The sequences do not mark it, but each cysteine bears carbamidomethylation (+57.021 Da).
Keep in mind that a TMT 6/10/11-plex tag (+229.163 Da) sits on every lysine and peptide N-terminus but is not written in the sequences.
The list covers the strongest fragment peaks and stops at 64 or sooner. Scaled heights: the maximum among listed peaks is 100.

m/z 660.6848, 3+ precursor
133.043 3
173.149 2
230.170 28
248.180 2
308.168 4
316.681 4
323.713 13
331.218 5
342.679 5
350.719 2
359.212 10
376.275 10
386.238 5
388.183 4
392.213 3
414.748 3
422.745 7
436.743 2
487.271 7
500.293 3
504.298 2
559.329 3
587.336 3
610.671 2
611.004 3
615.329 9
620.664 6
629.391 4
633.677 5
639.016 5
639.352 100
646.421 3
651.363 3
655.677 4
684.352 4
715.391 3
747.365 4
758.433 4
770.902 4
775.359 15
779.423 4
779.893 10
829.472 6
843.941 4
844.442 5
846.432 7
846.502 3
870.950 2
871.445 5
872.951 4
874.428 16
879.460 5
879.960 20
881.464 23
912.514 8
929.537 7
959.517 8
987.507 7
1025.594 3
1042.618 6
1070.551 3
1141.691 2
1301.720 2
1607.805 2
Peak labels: 133.043 imm. C(cam), 230.170 cleaved tag, 323.713 y3²⁺, 331.218 a1, 359.212 b1, 376.275 y1, 414.748 y5-H2O²⁺, 487.271 b2, 587.336 a3, 615.329 b3, 629.391 y3-NH3, 639.352 prec-CH4SO³⁺, 646.421 y3, 747.365 a4, 758.433 y4-NH3, 775.359 b4, 829.472 y5-NH3, 846.432 a5, 846.502 y5, 874.428 b5, 929.537 y6-CH4SO, 959.517 a6, 987.507 b6, 1042.618 y7-CH4SO, 1070.551 b7-CH4SO, 1141.691 y8-CH4SO, 1301.720 y9-CH4SO
What it could be:
* EQQCVIM(ox)AENRK	0.99
Modified residues: oxidation on M7 | Chemical formula: C76[13C]8H144N22[15N]2O26S2 | Calculated mass: 1979.0334 Da | Mass error: -0.4 ppm | Matched intensity: 61% | Backbone bonds with an ion: 9 of 11 | Measured neutral mass: 1979.033 Da

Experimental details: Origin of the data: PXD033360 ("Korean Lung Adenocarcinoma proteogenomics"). The material is from Homo sapiens. The sample: material: lung tissue; clinical group: never-smoker lung adenocarcinoma without EGFR or ALK alteration; extract: tryptic peptides, high-pH reversed-phase fraction, global proteome; fraction: 7. Cleavage enzyme: trypsin. For these measurements the instrument was Q Exactive and fragmentation was done by HCD.